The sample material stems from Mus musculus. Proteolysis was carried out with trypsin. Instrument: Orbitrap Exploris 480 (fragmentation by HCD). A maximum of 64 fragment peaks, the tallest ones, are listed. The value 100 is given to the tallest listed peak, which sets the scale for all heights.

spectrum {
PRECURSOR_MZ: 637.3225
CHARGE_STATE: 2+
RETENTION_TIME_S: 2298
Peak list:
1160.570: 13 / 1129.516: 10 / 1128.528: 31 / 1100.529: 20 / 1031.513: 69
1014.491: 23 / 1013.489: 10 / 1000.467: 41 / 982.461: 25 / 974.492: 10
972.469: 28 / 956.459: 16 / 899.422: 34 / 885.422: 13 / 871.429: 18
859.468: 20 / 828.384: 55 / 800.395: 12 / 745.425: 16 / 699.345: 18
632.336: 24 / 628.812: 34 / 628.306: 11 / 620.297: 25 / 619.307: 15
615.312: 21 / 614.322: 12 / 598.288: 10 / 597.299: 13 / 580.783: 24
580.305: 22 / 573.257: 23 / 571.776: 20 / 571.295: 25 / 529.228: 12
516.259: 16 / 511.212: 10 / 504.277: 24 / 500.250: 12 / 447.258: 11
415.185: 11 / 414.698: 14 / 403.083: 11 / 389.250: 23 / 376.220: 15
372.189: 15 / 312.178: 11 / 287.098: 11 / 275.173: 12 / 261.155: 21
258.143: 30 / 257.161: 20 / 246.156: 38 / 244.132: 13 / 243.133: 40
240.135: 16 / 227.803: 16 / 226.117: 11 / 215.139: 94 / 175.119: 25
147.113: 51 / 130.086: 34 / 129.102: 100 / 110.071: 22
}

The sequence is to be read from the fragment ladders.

The uncharged mass of the precursor at m/z 637.3225 (2+) is 1272.630 Da.

y series read C-terminus first; origin at water plus a proton (19.018):
y1 147.113: +128.095 = K
y2 261.155: +114.042 = N
y3 389.250: +128.095 = K
y4 504.277: +115.027 = D
y5 632.336: +128.059 = Q
y6 745.425: +113.089 = L/I
y7 859.468: +114.043 = N
y8 974.492: +115.024 = D
y9 1031.513: +57.021 = G
y10 1160.570: +129.057 = E
Subtract the last y ion from the whole peptide (MH+): 113.07 = L/I

Reading from the N-terminal end, the b series starts at a proton (1.007):
b2 243.133: +242.126 = a gap that fits E + L/I, or K + N (order open)
b4 415.185: +172.052 = a gap that fits D + G (order open)
b5 529.228: +114.043 = N
b? 1013.489: +484.261 = a gap that this step does not resolve
The last b ion falls 242.14 short of MH+ minus water, which corresponds to a gap that fits E + L/I, or K + N (order open)

The peptide comes out as LEGDNIQDKNK, calculated mass 1272.631 Da. Telling L from I takes more than these masses.

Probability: 99%
Identified fragments: {"129.102": "y1-H2O+", "130.086": "y1-NH3+", "147.113": "y1+", "215.139": "a2+", "243.133": "b2+", "244.132": "y2-NH3+", "261.155": "y2+", "287.098": "int GDN", "372.189": "int QDK", "389.250": "y3+", "415.185": "b4+", "504.277": "y4+", "511.212": "b5-H2O+", "516.259": "y9++", "529.228": "b5+", "571.776": "y10-H2O++", "580.783": "y10++", "614.322": "y5-H2O+", "615.312": "y5-NH3+", "628.812": "precursor-NH3++", "632.336": "y5+", "745.425": "y6+", "859.468": "y7+", "974.492": "y8+", "1013.489": "b9+", "1014.491": "y9-NH3+", "1031.513": "y9+", "1160.570": "y10+"}